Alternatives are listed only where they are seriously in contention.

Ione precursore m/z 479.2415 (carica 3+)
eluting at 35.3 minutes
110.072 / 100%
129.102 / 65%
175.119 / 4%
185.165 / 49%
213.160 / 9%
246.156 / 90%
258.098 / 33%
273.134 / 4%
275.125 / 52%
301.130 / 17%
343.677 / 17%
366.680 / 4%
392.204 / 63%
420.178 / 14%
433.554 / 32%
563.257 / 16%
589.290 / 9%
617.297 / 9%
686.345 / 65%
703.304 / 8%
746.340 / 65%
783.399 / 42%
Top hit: HHYSKPPLDDAR
Conf.: 99%
Modifications: none; Calculated monoisotopic mass: 1434.7004 Da; Precursor mass error: +1.6 ppm; Matched intensity: 67%; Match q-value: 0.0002; Protein match: Tail-specific protease prc (prc, Q88M55); Organism: Pseudomonas putida; Measured neutral mass: 1434.703 Da; Order taken from the database: Y3-K5, L8-D10
Matched peaks: 175.12: y1+ | 246.16: y2+ | 589.29: y5+ | 686.35: y6+ | 343.68: y6++ | 783.40: y7+ | 392.20: y7++ | 433.55: y11+++ | 275.13: b2+ | 420.18: b3-H2O+ | 366.68: b6-H2O++ | 273.13: int HY-CO | 301.13: int HY | 110.07: H immonium

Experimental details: The sample was sourced from Pseudomonas putida KT2440. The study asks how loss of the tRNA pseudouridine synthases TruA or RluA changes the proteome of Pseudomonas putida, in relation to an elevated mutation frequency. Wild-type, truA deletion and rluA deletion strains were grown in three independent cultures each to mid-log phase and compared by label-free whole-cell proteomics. Experimental condition: strain: PaW85 (KT2440 isogenic); material: whole cells; genotype: truA deletion; medium: M9 glucose + casamino acids; time: mid-log phase. Enzymatic digestion was performed using trypsin. The peptides were measured on LTQ Orbitrap XL.